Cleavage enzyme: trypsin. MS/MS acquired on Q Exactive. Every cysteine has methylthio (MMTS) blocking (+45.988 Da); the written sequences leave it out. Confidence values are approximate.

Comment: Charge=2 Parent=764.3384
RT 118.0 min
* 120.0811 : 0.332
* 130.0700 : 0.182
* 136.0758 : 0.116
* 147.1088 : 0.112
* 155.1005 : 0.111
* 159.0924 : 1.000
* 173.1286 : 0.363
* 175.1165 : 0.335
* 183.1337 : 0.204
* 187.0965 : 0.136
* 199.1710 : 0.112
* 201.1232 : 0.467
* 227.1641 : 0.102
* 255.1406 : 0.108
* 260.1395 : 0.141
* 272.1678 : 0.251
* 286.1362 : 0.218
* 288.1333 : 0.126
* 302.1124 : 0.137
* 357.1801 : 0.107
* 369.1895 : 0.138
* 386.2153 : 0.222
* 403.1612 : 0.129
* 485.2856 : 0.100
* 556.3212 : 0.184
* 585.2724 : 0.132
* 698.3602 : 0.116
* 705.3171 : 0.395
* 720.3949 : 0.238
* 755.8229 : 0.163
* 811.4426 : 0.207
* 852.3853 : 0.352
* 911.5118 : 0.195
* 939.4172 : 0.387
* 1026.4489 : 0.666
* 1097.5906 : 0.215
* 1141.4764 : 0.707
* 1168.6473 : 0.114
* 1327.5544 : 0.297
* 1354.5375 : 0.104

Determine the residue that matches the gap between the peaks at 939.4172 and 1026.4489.
That is a gap of 87.0317, so it matches serine (S) (residue mass 87.0320).

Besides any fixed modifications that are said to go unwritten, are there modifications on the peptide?
No, nothing to report.

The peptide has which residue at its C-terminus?
R = arginine.

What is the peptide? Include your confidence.
VTWDSSFCAVNPR (99%)

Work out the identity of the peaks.
m/z 120.08: F immonium
m/z 159.09: W immonium
m/z 173.13: a2
m/z 175.12: y1
m/z 201.12: b2
m/z 260.14: int. TW-CO
m/z 288.13: int. TW
m/z 302.11: int. WD
m/z 369.19: b3-H2O
m/z 386.22: y3
m/z 403.16: int. TWD
m/z 485.29: y4
m/z 556.32: y5
m/z 705.32: y6
m/z 755.82: p-NH3^2+
m/z 852.39: y7
m/z 939.42: y8
m/z 1026.45: y9
m/z 1141.48: y10
m/z 1327.55: y11

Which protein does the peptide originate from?
Coronin (CORO1C, A0A8V0ZR80), residues 397 to 409 (other genes whose proteins hold it: 4).

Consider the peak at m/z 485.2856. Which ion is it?
The annotation at m/z 485.2856 is y4, which stands for the last 4 residues (VNPR), charge 1+.

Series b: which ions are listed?
b2.

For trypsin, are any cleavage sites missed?
Zero.